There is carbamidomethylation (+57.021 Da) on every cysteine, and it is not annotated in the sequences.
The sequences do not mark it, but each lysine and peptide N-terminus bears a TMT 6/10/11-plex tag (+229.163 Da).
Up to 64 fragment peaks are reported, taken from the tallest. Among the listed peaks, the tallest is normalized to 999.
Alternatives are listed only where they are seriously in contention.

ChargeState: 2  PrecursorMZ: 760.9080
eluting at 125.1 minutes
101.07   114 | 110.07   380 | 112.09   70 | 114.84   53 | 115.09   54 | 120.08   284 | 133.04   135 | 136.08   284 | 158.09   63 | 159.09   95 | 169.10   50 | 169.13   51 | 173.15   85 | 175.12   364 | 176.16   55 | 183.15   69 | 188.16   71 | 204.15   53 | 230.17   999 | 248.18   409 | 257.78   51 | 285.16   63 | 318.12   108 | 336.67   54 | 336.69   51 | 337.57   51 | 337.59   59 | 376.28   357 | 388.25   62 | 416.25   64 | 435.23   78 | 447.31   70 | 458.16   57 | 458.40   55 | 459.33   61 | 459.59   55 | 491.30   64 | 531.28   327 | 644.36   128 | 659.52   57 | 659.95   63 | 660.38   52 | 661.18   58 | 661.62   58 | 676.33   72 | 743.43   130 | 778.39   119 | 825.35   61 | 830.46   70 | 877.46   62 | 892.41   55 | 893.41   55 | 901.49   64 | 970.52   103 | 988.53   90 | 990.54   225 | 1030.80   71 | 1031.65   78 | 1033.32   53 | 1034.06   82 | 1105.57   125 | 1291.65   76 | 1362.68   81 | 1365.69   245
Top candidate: WDLVSASVVCR
Match probability: 99%
Monoisotopic mass: 1519.8020 Da
Source protein: Lysyl oxidase homolog 2 (Loxl2, P58022)
Taxon: Mus musculus
Precursor neutral mass: 1519.801 Da
Order taken from the database: V8-C10
Fragment matches:
112.09: R-NH3 immonium
133.04: C(cam) immonium
158.09: y1-NH3
159.09: W immonium
175.12: y1
230.17: cleaved tag
318.12: y2-NH3
388.25: a1
416.25: b1
531.28: b2
644.36: b3
743.43: b4
778.39: y7
830.46: b5
877.46: y8
901.49: b6
970.52: b7-H2O
988.53: b7
990.54: y9
1105.57: y10

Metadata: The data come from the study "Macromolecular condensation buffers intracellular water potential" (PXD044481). Organism of origin: Mus musculus. Primary mouse lung fibroblasts were adapted for two weeks to different temperatures and medium osmolarities to study proteome and phosphoproteome adaptation to changes in water potential. Ten samples (five conditions in duplicate) were TMT-labelled, pooled and fractionated. Conditions of this sample: material: primary lung fibroblasts; tmt channels: control, hypoosmotic, hyperosmotic, low temperature, high temperature (duplicates) mixed in one run. Protease used: trypsin. Fragmentation: HCD; instrument: Q Exactive.